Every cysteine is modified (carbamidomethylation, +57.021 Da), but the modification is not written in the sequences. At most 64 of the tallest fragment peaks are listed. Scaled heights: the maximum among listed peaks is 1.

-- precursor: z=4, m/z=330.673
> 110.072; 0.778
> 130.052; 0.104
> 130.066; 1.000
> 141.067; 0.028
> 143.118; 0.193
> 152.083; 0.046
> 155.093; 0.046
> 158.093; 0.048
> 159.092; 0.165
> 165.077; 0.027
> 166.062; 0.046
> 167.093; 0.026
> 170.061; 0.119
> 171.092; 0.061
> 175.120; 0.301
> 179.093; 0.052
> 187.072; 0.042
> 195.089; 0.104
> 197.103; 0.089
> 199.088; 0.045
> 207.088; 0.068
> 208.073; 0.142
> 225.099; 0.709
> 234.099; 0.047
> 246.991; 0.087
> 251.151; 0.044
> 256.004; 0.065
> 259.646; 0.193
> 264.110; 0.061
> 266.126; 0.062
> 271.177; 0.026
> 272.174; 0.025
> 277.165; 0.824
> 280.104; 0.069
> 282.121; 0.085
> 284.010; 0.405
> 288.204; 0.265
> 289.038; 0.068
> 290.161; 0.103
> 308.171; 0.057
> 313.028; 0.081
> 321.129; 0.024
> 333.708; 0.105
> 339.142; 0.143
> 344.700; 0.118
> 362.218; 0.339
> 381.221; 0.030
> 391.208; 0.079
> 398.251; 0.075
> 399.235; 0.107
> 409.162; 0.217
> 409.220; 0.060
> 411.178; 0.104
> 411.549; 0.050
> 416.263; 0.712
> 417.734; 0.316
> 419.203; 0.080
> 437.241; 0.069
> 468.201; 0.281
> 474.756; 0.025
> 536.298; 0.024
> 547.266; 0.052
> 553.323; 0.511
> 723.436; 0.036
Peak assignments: 110.072 Imm-H; 158.093 y1-NH3; 159.092 Imm-W; 175.120 y1; 187.072 int GE; 197.103 a2; 207.088 b2-H2O; 225.099 b2; 251.151 int LH; 266.126 int HQ; 271.177 y2-NH3; 277.165 y4²⁺; 288.204 y2; 308.171 int GLH; 333.708 y5²⁺; 362.218 y6²⁺; 398.251 y3-H2O; 399.235 y3-NH3; 411.178 b3; 411.549 y10³⁺; 416.263 y3; 417.734 y7-H2O²⁺; 468.201 b4; 536.298 y4-NH3; 553.323 y4; 723.436 y6
Peptide: SHWGEGLHQLR - almost certain, 99%
Modifications: none; Calculated mass: 1318.6531 Da; Explained intensity: 59%; Source protein: EMI domain-containing protein 1 (EMID1, Q96A84); Position in protein: 369-379; Organism: Homo sapiens; Neutral mass: 1318.663 Da; Residues whose order the peaks leave open: none

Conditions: Taxonomy: Homo sapiens. The peptides come from proteins digested with trypsin. The fragmentation method was HCD.